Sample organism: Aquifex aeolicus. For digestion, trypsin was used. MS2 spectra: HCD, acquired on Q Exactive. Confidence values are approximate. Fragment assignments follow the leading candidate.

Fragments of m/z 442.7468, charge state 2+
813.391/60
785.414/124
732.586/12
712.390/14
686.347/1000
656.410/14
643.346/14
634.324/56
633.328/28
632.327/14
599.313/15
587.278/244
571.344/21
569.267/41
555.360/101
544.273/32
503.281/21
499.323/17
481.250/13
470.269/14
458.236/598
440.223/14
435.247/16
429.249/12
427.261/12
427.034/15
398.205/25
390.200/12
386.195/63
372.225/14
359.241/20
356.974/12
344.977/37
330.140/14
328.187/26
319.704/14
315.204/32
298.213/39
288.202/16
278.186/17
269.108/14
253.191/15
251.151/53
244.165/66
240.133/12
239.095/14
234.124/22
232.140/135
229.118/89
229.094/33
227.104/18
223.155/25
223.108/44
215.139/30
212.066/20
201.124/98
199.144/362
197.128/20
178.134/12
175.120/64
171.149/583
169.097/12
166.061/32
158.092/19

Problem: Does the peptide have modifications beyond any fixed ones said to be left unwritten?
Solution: No modifications to list.

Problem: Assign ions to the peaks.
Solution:
y1-NH3 158.092
a2 171.149
y1 175.120
b2 199.144
internal-VE-CO 201.124
internal-EP 227.104
internal-VE 229.118
y2 232.140
b3 298.213
internal-VVE 328.187
y4-H2O 440.223
y4 458.236
y5-H2O 569.267
y5 587.278
y6 686.347
y7 785.414

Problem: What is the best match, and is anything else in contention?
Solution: VVVEPEGR (secure)

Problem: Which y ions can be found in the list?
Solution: y1, y2, y4, y5, y6 and y7.

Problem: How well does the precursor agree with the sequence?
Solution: The calculated m/z is 442.7454, so the error is +3.1 ppm.

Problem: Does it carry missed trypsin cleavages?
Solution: Missed cleavages: none.

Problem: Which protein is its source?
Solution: mannose-1-phosphate guanylyltransferase (xanB, O66852), residues 78 to 85.